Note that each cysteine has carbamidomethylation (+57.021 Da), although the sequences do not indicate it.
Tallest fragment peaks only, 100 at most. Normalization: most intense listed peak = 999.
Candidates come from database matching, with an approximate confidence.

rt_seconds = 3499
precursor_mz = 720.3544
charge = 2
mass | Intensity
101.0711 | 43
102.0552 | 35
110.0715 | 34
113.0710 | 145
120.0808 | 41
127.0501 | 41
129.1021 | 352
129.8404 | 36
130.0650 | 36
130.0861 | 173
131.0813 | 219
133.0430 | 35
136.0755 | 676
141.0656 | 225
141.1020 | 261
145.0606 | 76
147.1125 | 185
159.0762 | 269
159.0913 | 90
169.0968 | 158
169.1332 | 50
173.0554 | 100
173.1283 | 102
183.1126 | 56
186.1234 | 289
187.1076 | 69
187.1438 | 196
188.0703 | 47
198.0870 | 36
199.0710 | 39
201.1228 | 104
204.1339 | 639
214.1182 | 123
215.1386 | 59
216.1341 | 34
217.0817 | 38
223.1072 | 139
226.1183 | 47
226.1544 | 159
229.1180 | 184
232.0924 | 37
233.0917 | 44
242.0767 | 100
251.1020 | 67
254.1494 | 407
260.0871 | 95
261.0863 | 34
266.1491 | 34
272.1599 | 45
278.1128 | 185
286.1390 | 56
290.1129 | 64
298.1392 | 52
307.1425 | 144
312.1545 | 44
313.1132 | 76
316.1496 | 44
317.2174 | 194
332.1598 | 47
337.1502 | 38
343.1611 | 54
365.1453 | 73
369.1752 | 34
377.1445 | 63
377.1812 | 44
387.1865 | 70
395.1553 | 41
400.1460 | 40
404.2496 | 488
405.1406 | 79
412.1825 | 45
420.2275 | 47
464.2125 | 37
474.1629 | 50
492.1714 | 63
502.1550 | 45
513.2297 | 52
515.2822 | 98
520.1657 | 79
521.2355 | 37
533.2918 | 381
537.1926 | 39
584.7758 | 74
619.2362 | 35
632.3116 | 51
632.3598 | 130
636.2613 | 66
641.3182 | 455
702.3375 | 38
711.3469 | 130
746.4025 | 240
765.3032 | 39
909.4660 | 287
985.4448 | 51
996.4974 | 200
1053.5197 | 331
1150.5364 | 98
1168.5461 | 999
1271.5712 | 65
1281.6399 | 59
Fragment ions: 147.1125 -> y1 +K; 204.1339 -> y2 +G; 317.2174 -> y3 +L; 404.2496 -> y4 +S; 533.2918 -> y5 +E; 632.3598 -> y6 +V; 746.4025 -> y7 +N; 909.4660 -> y8 +Y; 996.4974 -> y9 +S; 1053.5197 -> y10 +G; 1168.5461 -> y11 +D; 584.7758 -> y11²⁺; 1281.6399 -> y12 +I; 641.3182 -> y12²⁺; 159.0762 -> b2 +GT; 272.1599 -> b3 +I; 387.1865 -> b4 +D; 129.1021 -> y1-H2O; 130.0861 -> y1-NH3; 186.1234 -> y2-H2O; 187.1076 -> y2-NH3; 515.2822 -> y5-H2O; 1150.5364 -> y11-H2O; 632.3116 -> y12-H2O²⁺; 141.0656 -> b2-H2O; 254.1494 -> b3-H2O; 369.1752 -> b4-H2O; 513.2297 -> b6-H2O; 131.0813 -> a2; 711.3469 -> p-H2O²⁺; 127.0501 -> internal GS-H2O; 145.0606 -> internal GS; 173.0554 -> internal DG; 173.1283 -> internal SL-CO; 183.1126 -> internal SL-H2O; 187.1438 -> internal TI-CO; 199.0710 -> internal ES-H2O; 201.1228 -> internal SL; 214.1182 -> internal NV; 215.1386 -> internal TI; 217.0817 -> internal ES; 223.1072 -> internal SY-CO; 229.1180 -> internal ID; 233.0917 -> internal SY-H2O; 242.0767 -> internal DGS-H2O; 251.1020 -> internal SY; 260.0871 -> internal DGS; 278.1128 -> internal YN; 286.1390 -> internal IDG; 298.1392 -> internal VES-H2O; 316.1496 -> internal VES; 343.1611 -> internal NVE; 365.1453 -> internal SYN; 377.1812 -> internal YNV; 464.2125 -> internal SYNV; 102.0552 -> Imm-E; 136.0755 -> Imm-Y
ID: GTIDGSYNVESLGK
Match probability: 0.99
Alternative assignments: none
Precursor mass error: +0.2 ppm
Backbone bonds with an ion: 12 of 13
Stretches of unproven order: G1-T2

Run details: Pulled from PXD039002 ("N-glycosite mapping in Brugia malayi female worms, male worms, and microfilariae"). The sample under study is from Brugia malayi. Experimental condition: material: microfilariae; time: microfilariae; treatment: PNGase F deglycosylation in 18O water; extract: total tryptic peptides (no enrichment). Protein cleavage by trypsin. The instrument in this experiment was Q Exactive; ions were fragmented by HCD.